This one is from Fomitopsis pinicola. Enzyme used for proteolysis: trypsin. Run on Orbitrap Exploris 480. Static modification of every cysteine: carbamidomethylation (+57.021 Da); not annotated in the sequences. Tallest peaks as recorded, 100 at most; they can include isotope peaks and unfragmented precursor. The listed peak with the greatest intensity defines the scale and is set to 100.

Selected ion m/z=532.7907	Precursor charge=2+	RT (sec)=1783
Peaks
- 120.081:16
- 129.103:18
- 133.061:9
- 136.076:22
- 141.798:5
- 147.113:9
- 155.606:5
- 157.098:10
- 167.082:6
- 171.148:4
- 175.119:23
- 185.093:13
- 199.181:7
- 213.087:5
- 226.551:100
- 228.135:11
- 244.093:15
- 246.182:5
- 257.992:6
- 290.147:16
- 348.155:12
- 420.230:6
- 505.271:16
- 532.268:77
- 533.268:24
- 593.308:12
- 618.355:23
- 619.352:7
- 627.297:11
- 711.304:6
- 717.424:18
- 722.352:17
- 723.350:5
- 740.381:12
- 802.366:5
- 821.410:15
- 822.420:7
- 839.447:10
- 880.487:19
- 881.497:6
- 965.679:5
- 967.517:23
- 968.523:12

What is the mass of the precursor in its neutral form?
1063.567 Da, found by subtracting 1.00728 from the m/z and multiplying the difference by 2.

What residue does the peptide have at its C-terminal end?
R, that is, arginine.

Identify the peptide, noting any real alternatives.
PSYLVVGSSR
Confidence: near certain, 98%

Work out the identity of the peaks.
- 175.119: y1
- 505.271: y5
- 717.424: y7
- 880.487: y8
- 967.517: y9
- 185.093: b2
- 348.155: b3
- 167.082: b2-H2O
- 157.098: a2
- 136.076: imm Y
- 881.497: y8 iso1
- 968.523: y9 iso1

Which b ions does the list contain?
b2 and b3.

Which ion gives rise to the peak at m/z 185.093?
For m/z 185.093, the assignment is b2: the first 2 residues (PS), charge 1+.